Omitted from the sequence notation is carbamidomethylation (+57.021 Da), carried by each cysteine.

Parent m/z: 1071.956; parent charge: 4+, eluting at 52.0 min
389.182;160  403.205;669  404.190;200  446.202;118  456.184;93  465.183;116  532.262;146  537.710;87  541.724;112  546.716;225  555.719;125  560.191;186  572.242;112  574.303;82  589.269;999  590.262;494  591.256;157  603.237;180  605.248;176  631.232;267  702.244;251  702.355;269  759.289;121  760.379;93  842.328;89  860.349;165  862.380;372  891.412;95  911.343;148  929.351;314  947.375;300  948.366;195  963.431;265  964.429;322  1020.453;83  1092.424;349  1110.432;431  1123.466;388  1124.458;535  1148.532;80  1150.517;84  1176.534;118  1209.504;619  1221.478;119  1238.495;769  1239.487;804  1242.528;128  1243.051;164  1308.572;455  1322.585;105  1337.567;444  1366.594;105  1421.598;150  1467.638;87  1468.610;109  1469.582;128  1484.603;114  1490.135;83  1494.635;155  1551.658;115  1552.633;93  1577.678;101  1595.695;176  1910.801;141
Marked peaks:
* 389.182 = internal PYQ
* 403.205 = y4
* 446.202 = internal PYQG
* 465.183 = b9-H2O^2+
* 546.716 = b10-H2O^2+
* 555.719 = b10^2+
* 560.191 = b4
* 572.242 = y6-NH3
* 589.269 = y6
* 603.237 = a5
* 605.248 = b11^2+
* 631.232 = b5
* 702.355 = y7
* 759.289 = b7
* 842.328 = b8-H2O
* 860.349 = b8
* 862.380 = y8
* 929.351 = b9-H2O
* 947.375 = b9
* 963.431 = y9
* 964.429 = y9 M+1
* 1092.424 = b10-H2O
* 1110.432 = b10
* 1123.466 = y10
* 1209.504 = b11
* 1221.478 = y11-NH3
* 1238.495 = y11
* 1239.487 = y11 M+1
* 1308.572 = b12
* 1337.567 = y12
* 1468.610 = y13
* 1494.635 = b14
* 1577.678 = b15-H2O
* 1595.695 = b15
* 1910.801 = b17
What it could be:
1) CFDHAAGTSYVVGETWEKPYQGWM[+15.9949]MVDCTCLGEGNGR (60%)
2) CFDHAAGTSYVVGETWEKPYQGWMM[+15.9949]VDCTCLGEGNGR (40%)
Precursor neutral mass: 4283.795 Da

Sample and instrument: The sample was sourced from Mus musculus. Sample conditions: strain: GAN-KP gastric cancer cells; material: extracellular vesicles from conditioned medium. Enzyme used for proteolysis: trypsin. The mass spectrometer used for acquisition was Q Exactive.